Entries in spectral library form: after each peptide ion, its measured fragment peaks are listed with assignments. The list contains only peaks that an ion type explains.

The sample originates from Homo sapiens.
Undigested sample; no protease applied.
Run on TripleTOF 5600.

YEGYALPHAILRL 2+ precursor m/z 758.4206
110.071 → 25 = immonium H, 136.076 → 76 = immonium Y, 292.128 → 15 = int(GYA), 293.113 → 43 = b2, 350.134 → 37 = b3, 401.293 → 20 = y3
419.243 → 17 = int(ALPH), 585.410 → 17 = y5, 802.499 → 18 = y7-NH3, 819.515 → 100 = y7, 932.604 → 19 = y8, 1003.642 → 15 = y9
1223.729 → 30 = y11, 1515.833 → 76 = parent
Probability correct: 99%